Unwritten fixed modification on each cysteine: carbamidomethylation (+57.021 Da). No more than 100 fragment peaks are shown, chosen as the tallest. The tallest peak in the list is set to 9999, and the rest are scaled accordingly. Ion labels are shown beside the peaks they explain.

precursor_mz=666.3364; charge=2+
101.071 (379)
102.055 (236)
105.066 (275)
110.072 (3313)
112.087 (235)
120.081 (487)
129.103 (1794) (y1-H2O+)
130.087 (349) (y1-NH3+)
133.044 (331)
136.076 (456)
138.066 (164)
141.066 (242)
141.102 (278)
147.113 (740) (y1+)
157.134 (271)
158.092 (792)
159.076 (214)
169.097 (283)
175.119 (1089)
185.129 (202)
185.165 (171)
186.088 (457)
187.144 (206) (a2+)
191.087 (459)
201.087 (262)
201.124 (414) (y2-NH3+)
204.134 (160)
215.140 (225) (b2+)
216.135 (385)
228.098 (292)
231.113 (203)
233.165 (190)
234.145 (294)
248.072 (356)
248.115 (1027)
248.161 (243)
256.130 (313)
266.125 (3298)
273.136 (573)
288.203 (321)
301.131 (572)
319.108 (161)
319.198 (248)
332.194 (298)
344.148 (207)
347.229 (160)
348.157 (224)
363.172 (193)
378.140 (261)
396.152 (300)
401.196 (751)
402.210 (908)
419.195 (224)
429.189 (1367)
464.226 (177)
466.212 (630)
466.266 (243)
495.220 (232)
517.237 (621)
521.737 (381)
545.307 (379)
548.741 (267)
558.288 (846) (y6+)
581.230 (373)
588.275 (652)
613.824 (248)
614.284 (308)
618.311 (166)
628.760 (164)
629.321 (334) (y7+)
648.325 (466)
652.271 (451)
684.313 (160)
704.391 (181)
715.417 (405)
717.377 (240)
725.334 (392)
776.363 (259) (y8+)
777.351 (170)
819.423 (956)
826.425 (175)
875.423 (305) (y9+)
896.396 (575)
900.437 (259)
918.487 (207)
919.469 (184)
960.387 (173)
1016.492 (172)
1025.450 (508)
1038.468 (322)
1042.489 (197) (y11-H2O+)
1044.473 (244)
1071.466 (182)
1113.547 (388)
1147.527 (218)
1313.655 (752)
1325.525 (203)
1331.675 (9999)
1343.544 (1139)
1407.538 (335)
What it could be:
1) LTGNAVM[Oxidation]APGDAAK [90%]
Formula: C55H94N16O20S | Calculated mass: 1330.6551 Da | Mass error: +2.4 ppm | Explained intensity: 10% | Protein match: Large ribosomal subunit protein bL35 (rpmI, A0ABY3ZF87) | Protein positions: 44-57 | Species: Streptomyces rimosus | Order not fixed by the main ion series: L1-T2, G3-A5, P9-A13

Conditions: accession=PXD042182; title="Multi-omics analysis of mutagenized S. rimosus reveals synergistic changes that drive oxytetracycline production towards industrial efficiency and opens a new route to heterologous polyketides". Source species: Streptomyces rimosus subsp. rimosus. Recorded for this sample: material: cells. Peptides were generated by digestion with trypsin. What were the spectra measured on? Q Exactive HF. Fragment m/z values are singly charged equivalents where a charge could be assigned, and as recorded otherwise.